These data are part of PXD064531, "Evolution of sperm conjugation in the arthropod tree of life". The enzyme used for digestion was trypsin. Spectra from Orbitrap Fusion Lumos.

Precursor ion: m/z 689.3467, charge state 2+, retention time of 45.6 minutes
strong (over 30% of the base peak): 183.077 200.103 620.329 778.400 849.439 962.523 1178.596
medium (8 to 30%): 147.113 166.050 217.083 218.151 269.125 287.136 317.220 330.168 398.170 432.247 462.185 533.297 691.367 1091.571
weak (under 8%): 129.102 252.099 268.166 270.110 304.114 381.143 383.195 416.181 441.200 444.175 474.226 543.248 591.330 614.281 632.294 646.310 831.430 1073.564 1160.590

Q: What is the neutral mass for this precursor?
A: The calculation (m/z − 1.00728) × 2 returns 1376.679 Da.

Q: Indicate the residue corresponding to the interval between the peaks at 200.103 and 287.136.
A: Observed 87.033, residue mass 87.032, matched to serine (S).

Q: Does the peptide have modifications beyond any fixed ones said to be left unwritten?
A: No, none.

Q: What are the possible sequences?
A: AQSELASASTDVAK
Reliability: 99%

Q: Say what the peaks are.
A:
| m/z | ion |
|---|---|
| 1178.596 | y12+ |
| 849.439 | y9+ |
| 778.400 | y8+ |
| 200.103 | b2+ |
| 962.523 | y10+ |
| 183.077 | b2-NH3+ |
| 620.329 | y6+ |
| 691.367 | y7+ |
| 330.168 | int. SEL |
| 317.220 | y3+ |
| 1091.571 | y11+ |
| 217.083 | int. SE |
| 533.297 | y5+ |
| 398.170 | b4-H2O+ |
| 287.136 | b3+ |
| 218.151 | y2+ |
| 432.247 | y4+ |
| 269.125 | b3-H2O+ |
| 147.113 | y1+ |
| 304.114 | int. STD |
| 416.181 | b4+ |
| 129.102 | y1-H2O+ |
| 1160.590 | y12-H2O+ |
| 270.110 | b3-NH3+ |
| 1073.564 | y11-H2O+ |
| 831.430 | y9-H2O+ |

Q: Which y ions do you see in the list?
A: y1, y2, y3, y4, y5, y6, y7, y8, y9, y10, y11 and y12.

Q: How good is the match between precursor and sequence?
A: The mass error is +0.4 ppm, as the calculated m/z is 689.3464.